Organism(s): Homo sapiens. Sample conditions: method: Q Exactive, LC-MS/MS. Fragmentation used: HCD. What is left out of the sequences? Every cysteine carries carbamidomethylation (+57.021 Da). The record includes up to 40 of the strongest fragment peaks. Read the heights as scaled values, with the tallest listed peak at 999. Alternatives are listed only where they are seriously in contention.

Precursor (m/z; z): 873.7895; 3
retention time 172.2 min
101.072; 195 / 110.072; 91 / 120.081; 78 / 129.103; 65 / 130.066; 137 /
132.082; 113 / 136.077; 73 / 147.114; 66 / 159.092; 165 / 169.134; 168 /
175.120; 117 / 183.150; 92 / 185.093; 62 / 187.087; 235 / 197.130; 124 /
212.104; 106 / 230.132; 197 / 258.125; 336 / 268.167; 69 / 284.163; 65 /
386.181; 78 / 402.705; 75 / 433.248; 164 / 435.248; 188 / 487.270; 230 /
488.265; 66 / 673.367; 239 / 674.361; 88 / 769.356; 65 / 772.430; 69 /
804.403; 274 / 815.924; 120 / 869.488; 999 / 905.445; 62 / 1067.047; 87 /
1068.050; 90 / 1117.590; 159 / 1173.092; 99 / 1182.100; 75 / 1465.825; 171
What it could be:
1. AWQTSN(+0.98)NTLHPLWTVPVSVPGGTR: about even, 45%
2. AWQTSNN(+0.98)TLHPLWTVPVSVPGGTR: about even, 45%
The peaks do not settle the modification site.
Protein match: Carbonic anhydrase 5A, mitochondrial (CA5A, P35218); Organism: Homo sapiens; Neutral mass: 2618.347 Da
Assigned peaks (first sequence):
* 101.072 = Q immonium
* 110.072 = H immonium
* 159.092 = W immonium
* 169.134 = VP-CO internal
* 175.120 = y1
* 197.130 = VP internal
* 212.104 = PGG internal
* 230.132 = a2
* 258.125 = b2
* 284.163 = PVS internal
* 386.181 = b3
* 435.248 = y9++
* 487.270 = y5
* 673.367 = y7
* 772.430 = y8
* 869.488 = y9
* 1067.047 = b19++
* 1117.590 = y21++
* 1465.825 = y14